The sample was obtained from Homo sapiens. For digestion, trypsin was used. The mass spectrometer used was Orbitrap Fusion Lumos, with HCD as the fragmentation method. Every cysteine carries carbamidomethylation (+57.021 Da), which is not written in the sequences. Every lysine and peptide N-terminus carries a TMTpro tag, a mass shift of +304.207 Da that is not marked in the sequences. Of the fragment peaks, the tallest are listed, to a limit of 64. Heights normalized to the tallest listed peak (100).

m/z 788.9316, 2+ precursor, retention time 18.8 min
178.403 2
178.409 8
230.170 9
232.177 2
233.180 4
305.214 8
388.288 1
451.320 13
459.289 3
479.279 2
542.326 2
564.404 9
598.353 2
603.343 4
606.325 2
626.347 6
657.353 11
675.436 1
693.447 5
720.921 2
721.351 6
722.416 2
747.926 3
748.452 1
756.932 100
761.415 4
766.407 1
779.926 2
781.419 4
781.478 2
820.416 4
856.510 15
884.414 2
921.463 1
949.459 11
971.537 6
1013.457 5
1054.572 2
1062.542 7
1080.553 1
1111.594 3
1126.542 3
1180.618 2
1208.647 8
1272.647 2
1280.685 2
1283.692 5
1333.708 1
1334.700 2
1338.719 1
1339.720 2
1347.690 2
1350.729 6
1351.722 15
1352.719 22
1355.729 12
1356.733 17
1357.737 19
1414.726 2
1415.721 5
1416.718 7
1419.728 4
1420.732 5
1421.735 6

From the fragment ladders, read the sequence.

Precursor m/z = 788.9316, charge = 2+, neutral mass = 1575.849 Da.

The y ions, taken from the C-terminus, build up from water plus a proton (19.018):
y1 451.320: +432.302 = K(+304.21)
y2 564.404: +113.084 = L/I
y3 693.447: +129.043 = E
y4 856.510: +163.063 = Y
y5 971.537: +115.027 = D
Interval from the last y ion to the full peptide (MH+): 605.32 = a gap consistent with D + W, after taking off the terminal +304.21

Here is the b series, read from the N-terminus and starting from a proton (1.007):
b2 459.289: +458.282 = a gap consistent with G + P, after taking off the terminal +304.21
b3 606.325: +147.036 = M(+15.99)
b4 721.351: +115.026 = D
b5 884.414: +163.063 = Y
b6 1013.457: +129.043 = E
b7 1126.542: +113.085 = L/I
From the last b ion up to MH+ less water: 432.30 = K(+304.21)

From these steps alone: <458.282>M[+15.9949]DYELK. Each L may be isoleucine.

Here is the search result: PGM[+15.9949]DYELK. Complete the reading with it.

[+304.2071]-PG weighs 458.281, for the gap of 458.282.
Its calculated mass is 1575.846 Da, and the precursor gives 1575.849.

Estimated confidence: high
Fragment matches:
whole tag 305.214
y1+ 451.320
b2+ 459.289
b3-CH4SO+ 542.326
y2+ 564.404
b3+ 606.325
b4-CH4SO+ 657.353
y3-H2O+ 675.436
y3+ 693.447
b4+ 721.351
p-CH4SO++ 756.932
p-H2O++ 779.926
b5-CH4SO+ 820.416
y4+ 856.510
b5+ 884.414
b6-CH4SO+ 949.459
y5+ 971.537
b6+ 1013.457
y6-CH4SO+ 1054.572
b7-CH4SO+ 1062.542
y7-CH4SO+ 1111.594
b7+ 1126.542